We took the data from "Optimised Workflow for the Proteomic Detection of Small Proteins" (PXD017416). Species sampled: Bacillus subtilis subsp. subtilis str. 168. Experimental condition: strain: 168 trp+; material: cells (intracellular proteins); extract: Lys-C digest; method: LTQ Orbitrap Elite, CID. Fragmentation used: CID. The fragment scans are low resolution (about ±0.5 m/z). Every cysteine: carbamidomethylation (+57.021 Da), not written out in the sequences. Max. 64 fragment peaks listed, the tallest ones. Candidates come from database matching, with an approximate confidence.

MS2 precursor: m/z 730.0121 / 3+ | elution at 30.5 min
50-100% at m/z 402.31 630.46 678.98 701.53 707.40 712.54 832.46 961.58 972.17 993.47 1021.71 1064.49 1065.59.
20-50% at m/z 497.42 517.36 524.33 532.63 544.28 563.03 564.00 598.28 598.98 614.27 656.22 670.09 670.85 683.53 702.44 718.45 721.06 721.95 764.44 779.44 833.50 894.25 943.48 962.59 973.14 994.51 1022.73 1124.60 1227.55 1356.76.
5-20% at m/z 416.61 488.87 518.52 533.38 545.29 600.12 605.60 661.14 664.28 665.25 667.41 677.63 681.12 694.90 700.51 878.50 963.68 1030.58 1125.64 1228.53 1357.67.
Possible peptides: {"RCLNYGNDAYEMALDRVK": 0.99}
Elemental formula: C92H146N28O30S2 | Calculated mass: 2187.0201 Da | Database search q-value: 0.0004 | Taxon: Bacillus subtilis | Order not shown by the fragments: R1-N4
Identified fragments:
  402.31 y3
  517.36 y4
  630.46 y5
  701.53 y6
  832.46 y7
  961.58 y8
  1124.60 y9
  563.03 y9++
  598.28 y10++
  656.22 y11++
  544.28 b4
  707.40 b5
  764.44 b6
  878.50 b7
  993.47 b8
  497.42 b8++
  1064.49 b9
  532.63 b9++
  1227.55 b10
  614.27 b10++
  678.98 b11++
  894.25 b15++
  972.17 b16++
  1021.71 b17++
  683.53 y6-H2O
  702.44 y6 isotope
  833.50 y7 isotope
  994.51 b8 isotope
  1065.59 b9 isotope
  1125.64 y9 isotope
  1228.53 b10 isotope